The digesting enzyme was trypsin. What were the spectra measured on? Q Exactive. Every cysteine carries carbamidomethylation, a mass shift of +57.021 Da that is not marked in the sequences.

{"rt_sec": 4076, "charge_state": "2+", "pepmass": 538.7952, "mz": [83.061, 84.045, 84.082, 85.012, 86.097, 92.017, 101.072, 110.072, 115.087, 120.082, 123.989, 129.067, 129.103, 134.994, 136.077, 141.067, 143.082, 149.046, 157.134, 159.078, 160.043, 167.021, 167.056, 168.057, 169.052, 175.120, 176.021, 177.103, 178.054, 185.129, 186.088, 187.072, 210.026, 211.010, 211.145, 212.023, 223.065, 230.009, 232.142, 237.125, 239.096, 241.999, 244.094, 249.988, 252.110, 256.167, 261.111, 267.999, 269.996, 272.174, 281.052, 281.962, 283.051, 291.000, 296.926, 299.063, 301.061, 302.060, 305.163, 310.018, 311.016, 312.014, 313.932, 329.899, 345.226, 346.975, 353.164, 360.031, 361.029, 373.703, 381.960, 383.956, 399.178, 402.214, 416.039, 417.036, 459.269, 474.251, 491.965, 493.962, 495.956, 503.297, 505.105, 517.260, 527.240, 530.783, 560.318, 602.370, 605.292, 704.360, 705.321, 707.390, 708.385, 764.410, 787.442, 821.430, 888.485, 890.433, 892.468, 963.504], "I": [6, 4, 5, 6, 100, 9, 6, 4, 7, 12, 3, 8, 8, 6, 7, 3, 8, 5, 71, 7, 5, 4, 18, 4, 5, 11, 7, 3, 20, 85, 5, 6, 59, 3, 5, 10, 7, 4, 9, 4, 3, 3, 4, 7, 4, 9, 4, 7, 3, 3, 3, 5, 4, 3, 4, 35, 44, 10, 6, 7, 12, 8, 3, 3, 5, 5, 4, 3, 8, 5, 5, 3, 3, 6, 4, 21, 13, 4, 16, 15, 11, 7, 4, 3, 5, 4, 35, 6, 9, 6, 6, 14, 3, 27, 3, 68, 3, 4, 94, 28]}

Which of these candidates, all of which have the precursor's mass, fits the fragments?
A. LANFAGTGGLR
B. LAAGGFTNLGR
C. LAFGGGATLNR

B
b and y ions that find a matching peak: 7 for A, 12 for B and 5 for C.

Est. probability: 99%
Fragment ions:
ion	m/z
immonium L/I	86.097
int AG-CO	101.072
int AA-CO	115.087
immonium F	120.082
int AG	129.067
int AA	143.082
a2	157.134
y1	175.120
b2	185.129
int AGG	186.088
y2	232.142
b3	256.167
y3	345.226
y7-H2O^2	373.703
y8-H2O^2	402.214
y4	459.269
y5	560.318
y6	707.390
y7	764.410
y8	821.430
y9	892.468
y10	963.504